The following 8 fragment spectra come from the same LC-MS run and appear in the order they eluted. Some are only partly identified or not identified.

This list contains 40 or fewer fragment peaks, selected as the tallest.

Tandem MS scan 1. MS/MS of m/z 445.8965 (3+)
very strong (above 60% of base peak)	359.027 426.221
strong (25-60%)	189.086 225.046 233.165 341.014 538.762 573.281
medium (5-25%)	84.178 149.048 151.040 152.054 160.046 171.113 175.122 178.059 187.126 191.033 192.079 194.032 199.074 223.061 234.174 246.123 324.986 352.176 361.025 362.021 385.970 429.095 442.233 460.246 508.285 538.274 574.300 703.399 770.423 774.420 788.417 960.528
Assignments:
mz,ion
175.12,y(1)+
233.17,a(2)+
352.18,y(3)-NH3+
426.22,y(4)+
538.27,y(10)++
573.28,y(5)+
788.42,y(7)+
Suggested sequence: FIDTASKFGHGR
Match probability: 90%
Chemical formula: C60H90N18O17; Mass error: -4.1 ppm; Observed mass: 1334.668 Da

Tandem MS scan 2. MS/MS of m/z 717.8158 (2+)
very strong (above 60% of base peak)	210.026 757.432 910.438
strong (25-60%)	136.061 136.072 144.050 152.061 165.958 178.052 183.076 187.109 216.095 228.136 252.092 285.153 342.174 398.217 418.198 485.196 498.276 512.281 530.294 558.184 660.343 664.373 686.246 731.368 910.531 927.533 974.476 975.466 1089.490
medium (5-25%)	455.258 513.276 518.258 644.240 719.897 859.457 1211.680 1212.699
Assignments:
mz,ion
518.26,y(6)+
558.18,b(5)-H2O+
660.34,y(8)+
686.25,b(7)-H2O+
731.37,y(9)+
974.48,y(12)+
1089.49,y(13)+
Suggested sequence: MDVDDGAAAAAAGSGR
Match probability: 90%
Chemical formula: C55H91N19O24S; Mass error: -2.4 ppm; Observed mass: 1433.617 Da

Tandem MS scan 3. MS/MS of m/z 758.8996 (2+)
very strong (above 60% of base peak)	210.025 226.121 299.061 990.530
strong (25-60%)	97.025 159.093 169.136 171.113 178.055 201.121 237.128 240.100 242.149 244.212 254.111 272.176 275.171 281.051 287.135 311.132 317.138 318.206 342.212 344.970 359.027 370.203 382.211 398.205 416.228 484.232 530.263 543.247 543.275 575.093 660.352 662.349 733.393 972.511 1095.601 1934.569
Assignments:
mz,ion
201.12,y(2)-NH3+
242.15,b(3)+
275.17,y(3)+
662.35,y(8)+
733.39,y(9)+
972.51,y(12)-H2O+
990.53,y(12)+
Suggested sequence: AAVADVSGLASSAAAGAK
Match probability: 90%
Chemical formula: C63H109N19O24; Mass error: -3.1 ppm; Observed mass: 1515.785 Da

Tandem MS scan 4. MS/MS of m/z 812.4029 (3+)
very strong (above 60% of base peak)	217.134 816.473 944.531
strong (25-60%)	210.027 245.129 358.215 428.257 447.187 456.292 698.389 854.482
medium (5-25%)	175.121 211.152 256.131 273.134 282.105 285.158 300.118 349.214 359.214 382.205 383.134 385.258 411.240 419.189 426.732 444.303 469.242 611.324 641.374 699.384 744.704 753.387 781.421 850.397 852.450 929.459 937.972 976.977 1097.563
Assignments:
mz,ion
175.12,y(1)+
256.13,internal-PGT
385.26,y(3)+
456.29,y(4)+
469.24,internal-PGTAAA
641.37,y(6)+
698.39,y(7)+
781.42,b(10)+
852.45,b(11)+
854.48,y(9)+
1097.56,y(12)+
Suggested sequence: VPGTAAAAAAAAAEGGTGGEGVGGQAPLR
Match probability: 90%
Chemical formula: C101H167N33O37; Mass error: -13.6 ppm; Observed mass: 2434.187 Da

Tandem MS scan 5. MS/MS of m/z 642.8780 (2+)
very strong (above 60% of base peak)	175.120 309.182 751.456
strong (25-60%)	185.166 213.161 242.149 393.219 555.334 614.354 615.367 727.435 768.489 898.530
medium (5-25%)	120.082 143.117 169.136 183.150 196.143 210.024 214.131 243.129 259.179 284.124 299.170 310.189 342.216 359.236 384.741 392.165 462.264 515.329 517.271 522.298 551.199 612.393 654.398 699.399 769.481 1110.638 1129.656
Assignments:
mz,ion
120.08,imm F
175.12,y(1)+
242.15,b(3)+
299.17,internal-GLQ
342.22,y(3)-NH3+
359.24,y(3)+
384.74,y(7)++
515.33,y(4)+
517.27,b(5)+
522.30,y(9)++
555.33,y(5)-NH3+
654.40,y(6)-NH3+
751.46,y(7)-NH3+
768.49,y(7)+
898.53,y(8)-NH3+
1110.64,b(11)+
Suggested sequence: AGLQFPVGRIAR
Match probability: 90%
Chemical formula: C58H97N19O14; Mass error: -3.7 ppm; Observed mass: 1283.741 Da

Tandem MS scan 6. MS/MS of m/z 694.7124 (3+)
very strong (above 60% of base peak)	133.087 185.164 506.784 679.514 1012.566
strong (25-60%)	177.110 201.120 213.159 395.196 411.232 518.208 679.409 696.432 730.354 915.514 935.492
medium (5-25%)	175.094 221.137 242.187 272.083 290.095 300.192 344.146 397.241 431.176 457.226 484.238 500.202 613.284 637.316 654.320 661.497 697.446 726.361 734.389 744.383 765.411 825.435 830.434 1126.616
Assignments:
mz,ion
185.16,a(2)+
213.16,b(2)+
300.19,b(3)+
344.15,internal-DID
431.18,internal-SDID
457.23,internal-DIDL
484.24,b(5)-H2O+
506.78,y(9)++
637.32,internal-PPAELE
730.35,b(7)+
825.44,b(8)-H2O+
915.51,y(8)+
935.49,y(17)++
1012.57,y(9)+
1126.62,y(10)+
Suggested sequence: VLSSDIDLLNPPAELEKTK
Match probability: 90%
Chemical formula: C92H156N22O32; Mass error: -4.9 ppm; Observed mass: 2081.115 Da

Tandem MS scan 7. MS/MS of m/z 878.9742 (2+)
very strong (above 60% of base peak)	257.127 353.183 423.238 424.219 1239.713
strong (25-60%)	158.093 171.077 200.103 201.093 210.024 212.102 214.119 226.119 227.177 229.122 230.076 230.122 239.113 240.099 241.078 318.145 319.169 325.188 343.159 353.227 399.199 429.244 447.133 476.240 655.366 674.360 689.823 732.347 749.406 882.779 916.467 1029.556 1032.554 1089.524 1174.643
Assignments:
mz,ion
158.09,y(1)-NH3+
200.10,internal-AAG
214.12,internal-AAA
239.11,b(2)-H2O+
240.10,b(2)-NH3+
257.13,b(2)+
353.18,b(3)-NH3+
423.24,b(4)-H2O+
424.22,b(4)-NH3+
674.36,y(6)-NH3+
1032.55,y(11)+
1174.64,y(13)+
Suggested sequence: QQLAAAAAAAAAGQLGAFR
Match probability: 60%
Observed mass: 1755.934 Da

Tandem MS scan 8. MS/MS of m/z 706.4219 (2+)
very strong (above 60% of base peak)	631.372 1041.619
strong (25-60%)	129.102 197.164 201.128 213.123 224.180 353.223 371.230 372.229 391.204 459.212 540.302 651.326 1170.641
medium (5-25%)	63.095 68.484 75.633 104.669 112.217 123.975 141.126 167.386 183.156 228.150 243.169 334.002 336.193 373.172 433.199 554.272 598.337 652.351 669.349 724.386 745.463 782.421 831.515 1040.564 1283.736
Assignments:
mz,ion
129.10,y(1)-H2O+
243.17,y(2)-NH3+
353.22,b(3)-H2O+
371.23,b(3)+
459.21,internal-SLEE
540.30,internal-PLSLE
631.37,y(5)+
669.35,internal-PLSLEE
1041.62,y(9)+
1170.64,y(10)+
1283.74,y(11)+
Suggested sequence: KLEPLSLEELLK
Match probability: 90%
Chemical formula: C65H114N14O20; Mass error: -2.9 ppm; Observed mass: 1410.829 Da

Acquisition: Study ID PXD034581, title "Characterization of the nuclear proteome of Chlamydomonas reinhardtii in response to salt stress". Source species: Chlamydomonas reinhardtii. Sample conditions: strain: CC-503 cw92 mt+; material: cells; extract: nuclear proteins; medium: TAP medium; time: 24 h. The digesting enzyme was trypsin. MS used: maXis.